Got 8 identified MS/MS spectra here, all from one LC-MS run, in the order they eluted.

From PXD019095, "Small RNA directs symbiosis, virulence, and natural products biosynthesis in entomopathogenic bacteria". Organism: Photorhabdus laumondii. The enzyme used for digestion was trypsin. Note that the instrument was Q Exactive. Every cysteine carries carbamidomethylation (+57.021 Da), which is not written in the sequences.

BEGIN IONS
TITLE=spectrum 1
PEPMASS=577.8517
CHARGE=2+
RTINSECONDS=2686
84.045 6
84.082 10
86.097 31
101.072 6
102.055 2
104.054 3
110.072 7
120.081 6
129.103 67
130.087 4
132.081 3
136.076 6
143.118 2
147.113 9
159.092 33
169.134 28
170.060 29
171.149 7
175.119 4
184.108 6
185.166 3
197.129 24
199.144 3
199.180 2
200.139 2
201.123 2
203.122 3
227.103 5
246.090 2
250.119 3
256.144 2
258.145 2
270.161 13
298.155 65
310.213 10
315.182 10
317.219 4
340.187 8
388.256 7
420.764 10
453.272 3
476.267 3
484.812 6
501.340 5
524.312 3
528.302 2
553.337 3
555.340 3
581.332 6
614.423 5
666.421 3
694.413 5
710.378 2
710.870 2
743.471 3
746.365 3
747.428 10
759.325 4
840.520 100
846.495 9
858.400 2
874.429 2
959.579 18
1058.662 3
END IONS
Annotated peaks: y8 = 840.52, y1-H2O = 129.10, b2-NH3 = 298.16, imm. W = 159.09, imm. L/I = 86.10, b2 = 315.18, imm. K-NH3 = 84.08, y8++ = 420.76, y1 = 147.11, PEI internal = 340.19, y4 = 388.26, imm. E-H2O = 84.05, y9++ = 484.81, PEILAG internal = 581.33, PE internal = 227.10, y6 = 614.42, y5 = 501.34, y3 = 317.22, y1-NH3 = 130.09, PEILA internal = 524.31, PEIL internal = 453.27, y7 = 743.47, imm. E = 102.06
Assignment: WKPEILAGLK
Est. probability: 99%
Residues whose order the peaks leave open: G8-L9

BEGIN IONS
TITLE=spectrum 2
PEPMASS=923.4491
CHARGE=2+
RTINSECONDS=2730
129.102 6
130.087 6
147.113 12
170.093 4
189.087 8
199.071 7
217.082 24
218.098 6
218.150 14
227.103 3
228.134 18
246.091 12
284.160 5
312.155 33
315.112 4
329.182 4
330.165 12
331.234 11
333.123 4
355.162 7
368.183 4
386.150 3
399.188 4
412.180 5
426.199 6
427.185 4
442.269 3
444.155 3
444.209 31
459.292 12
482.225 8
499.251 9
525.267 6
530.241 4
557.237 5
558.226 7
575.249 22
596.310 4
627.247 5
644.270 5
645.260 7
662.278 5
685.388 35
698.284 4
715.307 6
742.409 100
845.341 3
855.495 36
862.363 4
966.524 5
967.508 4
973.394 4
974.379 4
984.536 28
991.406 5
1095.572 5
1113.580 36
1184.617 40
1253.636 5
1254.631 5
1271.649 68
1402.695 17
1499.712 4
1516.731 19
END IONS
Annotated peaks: y7 = 742.41, y12 = 1271.65, y11 = 1184.62, y8 = 855.50, y10 = 1113.58, y6 = 685.39, b3-H2O = 312.16, b4 = 444.21, y9 = 984.54, b2 = 217.08, b5 = 575.25, y14 = 1516.73, IN internal = 228.13, y13 = 1402.70, y2 = 218.15, y4 = 459.29, b3 = 330.17, y1 = 147.11, NM internal = 246.09, y3 = 331.23, a2 = 189.09, b6-NH3 = 645.26, PEQ internal = 355.16, b5-NH3 = 558.23, b2-H2O = 199.07, y1-NH3 = 130.09, b7-H2O = 715.31, b4-H2O = 426.20, NM-CO internal = 218.10, y1-H2O = 129.10, b6-H2O = 644.27, b9 = 991.41, b6 = 662.28, y9-H2O = 966.52, y10-H2O = 1095.57, b5-H2O = 557.24, y12-NH3 = 1254.63, y12-H2O = 1253.64, GPEQ internal = 412.18, b9-NH3 = 974.38, NMS internal = 333.12, TIN internal = 329.18, y14-NH3 = 1499.71, b4-NH3 = 427.19, b8 = 862.36, y9-NH3 = 967.51, NMS-H2O internal = 315.11, b9-H2O = 973.39, b8-NH3 = 845.34, PE internal = 227.10, y4-NH3 = 442.27
Assignment: DTINMSAEELGPEQLAK
Est. probability: 99%
Residues whose order the peaks leave open: D1-T2, P12-E13

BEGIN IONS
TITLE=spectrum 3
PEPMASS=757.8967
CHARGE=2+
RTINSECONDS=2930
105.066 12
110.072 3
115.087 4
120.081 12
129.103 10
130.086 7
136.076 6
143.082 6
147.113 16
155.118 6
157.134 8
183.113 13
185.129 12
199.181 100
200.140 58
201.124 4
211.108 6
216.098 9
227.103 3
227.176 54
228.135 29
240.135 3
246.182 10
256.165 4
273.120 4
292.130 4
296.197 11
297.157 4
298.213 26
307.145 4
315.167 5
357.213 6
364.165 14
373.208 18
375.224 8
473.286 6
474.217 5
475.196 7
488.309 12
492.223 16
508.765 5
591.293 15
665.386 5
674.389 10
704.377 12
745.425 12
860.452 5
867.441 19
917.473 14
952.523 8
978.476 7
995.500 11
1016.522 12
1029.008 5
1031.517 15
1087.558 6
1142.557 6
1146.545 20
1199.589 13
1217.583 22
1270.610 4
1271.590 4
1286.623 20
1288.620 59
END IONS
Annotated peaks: a2 = 199.18, y12 = 1288.62, b2 = 227.18, b3 = 298.21, y11 = 1217.58, y10 = 1146.55, y1 = 147.11, y9 = 1031.52, y8 = 917.47, y4 = 488.31, y6 = 745.43, IA internal = 185.13, y5 = 674.39, y2 = 246.18, y1-H2O = 129.10, IA-CO internal = 157.13, y3 = 375.22, y1-NH3 = 130.09, AA internal = 143.08, y3-H2O = 357.21, y7 = 860.45, y12-H2O = 1270.61, y12-NH3 = 1271.59, AA-CO internal = 115.09, IAA internal = 256.17
Assignment: IIAADNGDAWLEVK
Est. probability: 99%
Residues whose order the peaks leave open: none

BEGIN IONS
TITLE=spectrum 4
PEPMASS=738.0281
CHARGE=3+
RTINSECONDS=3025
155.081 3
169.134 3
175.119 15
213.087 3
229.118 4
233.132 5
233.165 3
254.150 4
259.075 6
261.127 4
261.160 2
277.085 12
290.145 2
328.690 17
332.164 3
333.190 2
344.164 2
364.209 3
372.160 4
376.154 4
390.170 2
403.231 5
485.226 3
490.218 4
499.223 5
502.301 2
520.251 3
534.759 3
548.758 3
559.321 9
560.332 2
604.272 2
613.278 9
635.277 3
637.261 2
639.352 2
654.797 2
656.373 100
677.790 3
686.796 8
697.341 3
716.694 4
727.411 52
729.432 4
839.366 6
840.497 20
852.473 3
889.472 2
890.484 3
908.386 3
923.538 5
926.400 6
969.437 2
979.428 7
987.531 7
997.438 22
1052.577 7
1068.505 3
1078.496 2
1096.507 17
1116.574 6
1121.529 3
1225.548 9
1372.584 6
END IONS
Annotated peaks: y6 = 656.37, y7 = 727.41, b10 = 997.44, y8 = 840.50, b11 = 1096.51, y6++ = 328.69, y1 = 175.12, EM[Oxidation] internal = 277.09, y5 = 559.32, b12 = 1225.55, b12++ = 613.28, b13++ = 686.80, b10-H2O = 979.43, y10-CH4SO = 1052.58, y9 = 987.53, y10 = 1116.57, b8 = 839.37, b13 = 1372.58, EM[Oxidation]-H2O internal = 259.08, b9 = 926.40, b10++ = 499.22, y3 = 403.23, y9-CH4SO = 923.54, M[Oxidation]I-CO internal = 233.13, VEM[Oxidation] internal = 376.15, EM[Oxidation]I-H2O internal = 372.16, b3 = 254.15, precursor-CH4SO+++ = 716.69, VE internal = 229.12, M[Oxidation]I internal = 261.13, b10-H2O++ = 490.22, b11++ = 548.76, b6 = 635.28, b2 = 155.08, b5 = 520.25, a11 = 1068.51, b9-H2O = 908.39, b13-H2O++ = 677.79, y7++ = 364.21, M[Oxidation]IA internal = 332.16, b12-H2O++ = 604.27, y6-NH3 = 639.35, EM[Oxidation]I internal = 390.17, y5 M+1 = 560.33, y2 = 290.15, b11-H2O = 1078.50, a10 = 969.44, y4 = 502.30
Assignment: GPVEHDGFSAVEM[Oxidation]IAPGVIDR
Est. probability: 99%
Residues whose order the peaks leave open: G1-P2, E4-H5, G7-F8

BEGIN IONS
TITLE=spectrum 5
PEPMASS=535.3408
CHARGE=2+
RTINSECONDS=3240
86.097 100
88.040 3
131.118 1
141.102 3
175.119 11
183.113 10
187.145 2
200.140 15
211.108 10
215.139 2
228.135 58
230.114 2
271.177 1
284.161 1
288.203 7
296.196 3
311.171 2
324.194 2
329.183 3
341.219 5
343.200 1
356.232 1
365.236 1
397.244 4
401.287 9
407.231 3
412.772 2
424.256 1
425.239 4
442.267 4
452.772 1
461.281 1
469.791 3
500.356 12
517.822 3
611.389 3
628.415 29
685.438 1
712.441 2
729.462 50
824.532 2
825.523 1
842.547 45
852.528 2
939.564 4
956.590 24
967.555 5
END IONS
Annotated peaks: imm. L/I = 86.10, b2 = 228.14, y6 = 729.46, y7 = 842.55, y5 = 628.42, y8 = 956.59, a2 = 200.14, y4 = 500.36, y1 = 175.12, b2-NH3 = 211.11, y3 = 401.29, y2 = 288.20, b3 = 341.22, y8-NH3 = 939.56, b4-NH3 = 425.24, b4 = 442.27, y5-NH3 = 611.39, NLT internal = 329.18, y8-H2O++ = 469.79, y7-H2O = 824.53, b3-NH3 = 324.19, NLT-H2O internal = 311.17, LT internal = 215.14, y7-H2O++ = 412.77, y6-NH3 = 712.44, LT-CO internal = 187.15, TQ internal = 230.11, b4-H2O = 424.26, y2-NH3 = 271.18, y7-NH3 = 825.52, y6-H2O++ = 356.23, LTQ internal = 343.20, y6++ = 365.24
Assignment: INLTQVILR
Est. probability: 99%
Residues whose order the peaks leave open: none

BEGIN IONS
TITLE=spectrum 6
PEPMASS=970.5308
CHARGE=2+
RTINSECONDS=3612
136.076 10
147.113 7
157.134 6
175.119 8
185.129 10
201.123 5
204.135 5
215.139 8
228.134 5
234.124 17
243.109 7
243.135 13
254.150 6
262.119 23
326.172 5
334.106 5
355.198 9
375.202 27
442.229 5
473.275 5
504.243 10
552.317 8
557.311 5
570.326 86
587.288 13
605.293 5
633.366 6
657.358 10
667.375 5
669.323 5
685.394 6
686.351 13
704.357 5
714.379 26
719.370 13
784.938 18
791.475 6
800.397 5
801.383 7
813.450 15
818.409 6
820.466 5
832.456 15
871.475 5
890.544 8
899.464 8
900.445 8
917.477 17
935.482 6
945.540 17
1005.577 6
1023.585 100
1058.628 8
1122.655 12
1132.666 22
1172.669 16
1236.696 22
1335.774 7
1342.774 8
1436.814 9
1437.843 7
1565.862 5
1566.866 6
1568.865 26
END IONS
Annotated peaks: y11 = 1023.59, y6 = 570.33, b3 = 375.20, y8 = 714.38, b2 = 262.12, y13 = 1236.70, b8 = 917.48, a2 = 234.12, y9 = 813.45, LE internal = 243.14, b6-H2O = 686.35, b5-H2O = 587.29, y12 = 1122.66, b4 = 504.24, y7 = 657.36, y15 = 1436.81, y6-H2O = 552.32, LE-CO internal = 215.14, b8-NH3 = 900.45, b8-H2O = 899.46, y1 = 147.11, y14 = 1335.77, b7-NH3 = 801.38, b7 = 818.41, y11-H2O = 1005.58, y16 M+1 = 1566.87, y2 = 204.14, TV internal = 201.12, b5 = 605.29, b6 = 704.36, y5 = 473.28, b7-H2O = 800.40, y16 = 1565.86
Assignment: NFLETVNVPIVGSPPATGK
Est. probability: 99%
Residues whose order the peaks leave open: N1-F2, P9-I10, P15-T17
Likely also present: ALSTPEGLNIIITNETVR/2 at m/z 971.04, with y1 = 175.12, b2 = 185.13, y6 = 719.37, y7 = 832.46, y8 = 945.54, y9 = 1058.63, y10 = 1172.67, y12 = 1342.77, y14 = 1568.87

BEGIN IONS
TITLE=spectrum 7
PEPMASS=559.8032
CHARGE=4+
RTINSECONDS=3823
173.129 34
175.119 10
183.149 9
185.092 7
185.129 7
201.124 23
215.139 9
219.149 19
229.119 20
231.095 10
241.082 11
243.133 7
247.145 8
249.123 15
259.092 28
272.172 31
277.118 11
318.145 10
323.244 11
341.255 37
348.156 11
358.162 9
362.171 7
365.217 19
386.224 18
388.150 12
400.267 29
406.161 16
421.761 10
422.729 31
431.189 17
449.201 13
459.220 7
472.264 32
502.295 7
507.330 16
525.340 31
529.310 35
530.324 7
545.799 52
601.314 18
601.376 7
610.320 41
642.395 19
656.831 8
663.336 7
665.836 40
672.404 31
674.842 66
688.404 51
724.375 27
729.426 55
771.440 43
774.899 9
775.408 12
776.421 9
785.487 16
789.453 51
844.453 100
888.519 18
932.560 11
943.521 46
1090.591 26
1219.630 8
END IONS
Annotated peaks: y7 = 844.45, y11++ = 674.84, y6 = 729.43, y9++ = 545.80, b7 = 789.45, b6 = 688.40, y8 = 943.52, b7-H2O = 771.44, y10++ = 610.32, y11-H2O++ = 665.84, b3 = 341.26, y4 = 529.31, TV-CO internal = 173.13, y8++ = 472.26, y2 = 272.17, y7++ = 422.73, b5 = 525.34, y3 = 400.27, EE internal = 259.09, y12++ = 724.38, y9 = 1090.59, TV internal = 201.12, VE internal = 229.12, y5 = 642.40, FV-CO internal = 219.15, y6++ = 365.22, b7-H2O++ = 386.22, b8 = 888.52, y10-H2O++ = 601.31, EEF internal = 406.16, b5-H2O = 507.33, EF-CO internal = 249.12, PSYT internal = 449.20, EEF-H2O internal = 388.15, y13++ M+1 = 775.41, b3-H2O = 323.24, PSY internal = 348.16, EF internal = 277.12, EE-H2O internal = 241.08, EE-CO internal = 231.10, y1 = 175.12, VEE internal = 358.16, y13++ = 774.90, LE-CO internal = 215.14, FV internal = 247.15, y10 = 1219.63, PS internal = 185.09, FVD internal = 362.17, LE internal = 243.13
Assignment: KLVPSYTVEEFVDSLEKPR
Est. probability: 99%
Residues whose order the peaks leave open: K1-V3, P4-S5

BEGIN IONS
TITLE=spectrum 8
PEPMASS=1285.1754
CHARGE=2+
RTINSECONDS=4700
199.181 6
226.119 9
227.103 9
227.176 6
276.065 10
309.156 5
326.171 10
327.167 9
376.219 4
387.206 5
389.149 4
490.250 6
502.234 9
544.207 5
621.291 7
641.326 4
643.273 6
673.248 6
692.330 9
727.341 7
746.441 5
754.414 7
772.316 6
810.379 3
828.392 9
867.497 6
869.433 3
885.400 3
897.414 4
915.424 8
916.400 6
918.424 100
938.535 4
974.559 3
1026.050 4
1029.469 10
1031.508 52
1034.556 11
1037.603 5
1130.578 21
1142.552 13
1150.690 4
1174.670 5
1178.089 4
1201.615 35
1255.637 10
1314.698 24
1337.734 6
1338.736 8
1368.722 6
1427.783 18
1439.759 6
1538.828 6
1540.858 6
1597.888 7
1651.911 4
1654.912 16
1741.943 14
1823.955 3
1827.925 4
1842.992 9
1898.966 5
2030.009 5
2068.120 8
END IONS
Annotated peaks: y8 = 918.42, y9 = 1031.51, y11 = 1201.62, y12 = 1314.70, y10 = 1130.58, y13 = 1427.78, y16 = 1654.91, y17 = 1741.94, b11 = 1142.55, y20++ = 1034.56, b12 = 1255.64, CD internal = 276.07, b10 = 1029.47, PQT internal = 327.17, b7 = 828.39, y6 = 692.33, y18 = 1842.99, b4 = 502.23, PE internal = 227.10, PQ internal = 226.12, b8 = 915.42, b6 = 727.34, y15 = 1597.89, y5 = 621.29, b13 = 1368.72, b15 = 1538.83, y4 = 490.25, b2 = 227.18, a2 = 199.18, y14 = 1540.86, PEAMDE internal = 673.25, b14 = 1439.76, PEAMD internal = 544.21, b3 = 387.21, PQT-H2O internal = 309.16, LCD internal = 389.15, y20-NH3++ = 1026.05, b8-H2O = 897.41, b16 = 1651.91, b7-H2O = 810.38
Assignment: LLCDPQTSGGLLLAVLPEAMDEVK
Est. probability: 90%
Residues whose order the peaks leave open: P5-Q6, P17-E18, D21-K24